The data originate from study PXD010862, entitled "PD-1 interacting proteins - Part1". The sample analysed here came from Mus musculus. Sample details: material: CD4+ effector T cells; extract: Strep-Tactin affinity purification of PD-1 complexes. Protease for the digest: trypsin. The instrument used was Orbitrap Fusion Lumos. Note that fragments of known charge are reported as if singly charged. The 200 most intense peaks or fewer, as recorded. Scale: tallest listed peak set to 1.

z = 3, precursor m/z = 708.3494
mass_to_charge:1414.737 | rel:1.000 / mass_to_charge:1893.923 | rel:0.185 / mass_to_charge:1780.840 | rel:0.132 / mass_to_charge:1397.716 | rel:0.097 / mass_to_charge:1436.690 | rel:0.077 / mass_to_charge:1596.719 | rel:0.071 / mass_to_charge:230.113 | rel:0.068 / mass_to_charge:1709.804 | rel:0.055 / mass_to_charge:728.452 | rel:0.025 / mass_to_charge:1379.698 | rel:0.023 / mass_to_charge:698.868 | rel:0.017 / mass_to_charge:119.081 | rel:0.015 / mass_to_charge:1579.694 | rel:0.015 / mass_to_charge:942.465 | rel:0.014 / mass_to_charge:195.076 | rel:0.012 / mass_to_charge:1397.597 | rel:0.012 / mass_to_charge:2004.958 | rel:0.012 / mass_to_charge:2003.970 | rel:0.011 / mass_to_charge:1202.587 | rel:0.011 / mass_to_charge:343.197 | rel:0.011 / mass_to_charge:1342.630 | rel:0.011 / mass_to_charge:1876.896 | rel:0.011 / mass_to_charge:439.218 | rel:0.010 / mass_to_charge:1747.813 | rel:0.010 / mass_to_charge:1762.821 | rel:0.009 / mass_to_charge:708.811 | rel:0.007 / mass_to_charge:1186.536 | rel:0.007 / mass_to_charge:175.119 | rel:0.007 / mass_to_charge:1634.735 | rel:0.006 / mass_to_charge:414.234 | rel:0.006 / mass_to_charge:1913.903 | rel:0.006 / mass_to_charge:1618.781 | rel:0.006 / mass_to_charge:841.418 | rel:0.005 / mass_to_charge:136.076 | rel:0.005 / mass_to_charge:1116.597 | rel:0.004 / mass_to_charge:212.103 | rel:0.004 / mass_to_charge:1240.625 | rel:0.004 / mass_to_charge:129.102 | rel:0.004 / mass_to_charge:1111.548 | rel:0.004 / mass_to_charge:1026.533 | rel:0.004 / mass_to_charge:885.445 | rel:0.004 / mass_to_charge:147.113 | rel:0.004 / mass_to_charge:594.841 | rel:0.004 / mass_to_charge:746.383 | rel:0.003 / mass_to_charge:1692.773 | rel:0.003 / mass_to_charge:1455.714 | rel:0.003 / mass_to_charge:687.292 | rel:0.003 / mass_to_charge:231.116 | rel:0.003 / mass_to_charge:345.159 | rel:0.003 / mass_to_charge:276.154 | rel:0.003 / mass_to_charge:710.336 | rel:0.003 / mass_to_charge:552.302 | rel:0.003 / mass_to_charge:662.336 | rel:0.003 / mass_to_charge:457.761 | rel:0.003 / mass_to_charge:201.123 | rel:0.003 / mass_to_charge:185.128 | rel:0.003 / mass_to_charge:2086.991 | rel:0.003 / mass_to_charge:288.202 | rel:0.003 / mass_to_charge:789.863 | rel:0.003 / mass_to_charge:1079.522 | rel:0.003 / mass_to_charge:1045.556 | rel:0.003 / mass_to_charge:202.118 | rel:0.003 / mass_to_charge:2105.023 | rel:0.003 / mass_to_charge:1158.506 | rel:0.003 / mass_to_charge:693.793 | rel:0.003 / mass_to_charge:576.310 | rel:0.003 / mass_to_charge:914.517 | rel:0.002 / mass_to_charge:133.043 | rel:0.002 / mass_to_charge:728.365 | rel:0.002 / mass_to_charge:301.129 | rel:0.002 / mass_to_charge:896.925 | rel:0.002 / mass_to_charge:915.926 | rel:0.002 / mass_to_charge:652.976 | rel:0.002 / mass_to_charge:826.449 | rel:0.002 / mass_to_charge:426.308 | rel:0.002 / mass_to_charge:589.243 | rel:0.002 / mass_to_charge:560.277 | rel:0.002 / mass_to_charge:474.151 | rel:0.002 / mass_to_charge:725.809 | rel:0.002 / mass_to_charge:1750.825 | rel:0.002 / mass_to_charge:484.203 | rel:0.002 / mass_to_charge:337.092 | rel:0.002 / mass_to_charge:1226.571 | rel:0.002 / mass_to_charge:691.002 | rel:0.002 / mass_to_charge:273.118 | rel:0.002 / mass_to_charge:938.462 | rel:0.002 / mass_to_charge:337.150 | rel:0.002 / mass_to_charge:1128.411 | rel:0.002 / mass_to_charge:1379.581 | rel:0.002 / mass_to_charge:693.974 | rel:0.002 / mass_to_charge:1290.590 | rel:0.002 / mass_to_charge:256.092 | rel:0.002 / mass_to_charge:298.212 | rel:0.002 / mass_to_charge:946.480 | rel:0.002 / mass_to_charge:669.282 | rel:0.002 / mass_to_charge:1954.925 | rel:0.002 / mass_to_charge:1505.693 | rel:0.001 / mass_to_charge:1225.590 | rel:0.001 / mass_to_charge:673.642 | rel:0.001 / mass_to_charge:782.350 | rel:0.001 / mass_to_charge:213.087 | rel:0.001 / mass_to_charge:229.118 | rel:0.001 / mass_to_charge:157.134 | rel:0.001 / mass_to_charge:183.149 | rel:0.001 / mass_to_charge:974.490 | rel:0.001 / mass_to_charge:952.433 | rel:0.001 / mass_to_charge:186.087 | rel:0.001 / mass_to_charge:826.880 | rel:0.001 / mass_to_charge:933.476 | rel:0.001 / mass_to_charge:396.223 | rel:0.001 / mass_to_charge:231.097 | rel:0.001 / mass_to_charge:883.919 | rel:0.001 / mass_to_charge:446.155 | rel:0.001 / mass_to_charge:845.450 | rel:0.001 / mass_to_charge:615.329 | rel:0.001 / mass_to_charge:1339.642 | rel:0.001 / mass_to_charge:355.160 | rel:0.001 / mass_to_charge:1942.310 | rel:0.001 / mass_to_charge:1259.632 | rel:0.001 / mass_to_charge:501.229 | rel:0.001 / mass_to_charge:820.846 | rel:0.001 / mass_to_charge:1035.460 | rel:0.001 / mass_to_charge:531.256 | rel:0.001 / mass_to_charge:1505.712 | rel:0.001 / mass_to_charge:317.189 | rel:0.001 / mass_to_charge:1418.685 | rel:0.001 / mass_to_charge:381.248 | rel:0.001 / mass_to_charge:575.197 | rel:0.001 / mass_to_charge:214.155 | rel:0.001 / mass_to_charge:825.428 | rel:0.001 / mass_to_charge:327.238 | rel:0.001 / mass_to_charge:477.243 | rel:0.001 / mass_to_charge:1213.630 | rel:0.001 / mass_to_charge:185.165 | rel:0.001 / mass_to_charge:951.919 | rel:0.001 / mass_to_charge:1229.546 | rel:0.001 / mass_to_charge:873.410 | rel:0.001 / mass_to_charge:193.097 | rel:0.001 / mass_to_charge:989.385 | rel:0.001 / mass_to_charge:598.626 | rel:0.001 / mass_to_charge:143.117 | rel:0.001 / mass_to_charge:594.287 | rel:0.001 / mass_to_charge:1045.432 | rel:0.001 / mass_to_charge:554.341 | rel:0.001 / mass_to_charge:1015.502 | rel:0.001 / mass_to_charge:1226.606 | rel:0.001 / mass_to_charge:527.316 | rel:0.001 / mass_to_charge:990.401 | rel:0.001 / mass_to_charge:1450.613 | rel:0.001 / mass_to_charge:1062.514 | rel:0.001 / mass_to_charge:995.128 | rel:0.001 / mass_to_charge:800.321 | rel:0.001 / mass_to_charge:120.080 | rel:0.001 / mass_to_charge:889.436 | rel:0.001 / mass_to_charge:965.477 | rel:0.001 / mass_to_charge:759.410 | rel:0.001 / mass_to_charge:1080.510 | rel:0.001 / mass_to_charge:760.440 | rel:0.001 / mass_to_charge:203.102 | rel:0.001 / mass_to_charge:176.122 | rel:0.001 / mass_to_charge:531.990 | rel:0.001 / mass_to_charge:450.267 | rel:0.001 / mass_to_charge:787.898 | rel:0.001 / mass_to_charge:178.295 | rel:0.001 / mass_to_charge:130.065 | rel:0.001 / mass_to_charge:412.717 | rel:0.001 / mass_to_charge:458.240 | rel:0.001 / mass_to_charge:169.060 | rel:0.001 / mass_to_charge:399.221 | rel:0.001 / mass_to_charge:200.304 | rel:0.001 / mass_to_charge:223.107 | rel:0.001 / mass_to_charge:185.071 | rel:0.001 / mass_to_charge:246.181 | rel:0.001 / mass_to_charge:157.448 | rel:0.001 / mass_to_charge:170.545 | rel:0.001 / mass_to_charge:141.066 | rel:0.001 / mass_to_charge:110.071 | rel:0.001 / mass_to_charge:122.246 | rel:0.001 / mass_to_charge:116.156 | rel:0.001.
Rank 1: TQIAIC[Carbamidomethyl]PNNHEVH[Carbamidomethyl]IYEK (very low); TQIAIC[Carbamidomethyl]PNNH[Carbamidomethyl]EVHIYEK (very low); TQIAIC[Carbamidomethyl]PNNHE[Carbamidomethyl]VHIYEK (very low)
Too few site-determining ions to place the modification firmly.
Observed mass: 2122.026 Da
Fragment assignments, taking the likeliest candidate: 110.071 [imm H]; 129.102 [y1-H2O]; 133.043 [imm C(cam)]; 136.076 [imm Y]; 147.113 [y1]; 202.118 [a2]; 212.103 [b2-H2O]; 213.087 [b2-NH3]; 230.113 [b2]; 231.116 [b2 isotope]; 276.154 [y2]; 298.212 [internal-IAI]; 343.197 [b3]; 345.159 [internal-AIC[Carbamidomethyl]]; 396.223 [b4-H2O]; 414.234 [b4]; 439.218 [y3]; 458.240 [internal-IAIC[Carbamidomethyl]]; 527.316 [b5]; 552.302 [y4]; 594.287 [y14(3+)]; 710.336 [y11-NH3(2+)]; 728.365 [y5-H2O]; 746.383 [y5]; 789.863 [y12-H2O(2+)]; 845.450 [y6]; 915.926 [b15-NH3(2+)]; 938.462 [y15-H2O(2+)]; 974.490 [y7]; 1111.548 [y8]; 1225.590 [y9]; 1339.642 [y10]; 1418.685 [y11-H2O]; 1436.690 [y11]; 1579.694 [y12-NH3]; 1596.719 [y12]; 1692.773 [y13-NH3]; 1709.804 [y13]; 1762.821 [y14-H2O]; 1780.840 [y14]; 1876.896 [y15-NH3]; 1893.923 [y15]; 2003.970 [y16-H2O]; 2004.958 [y16-H2O isotope]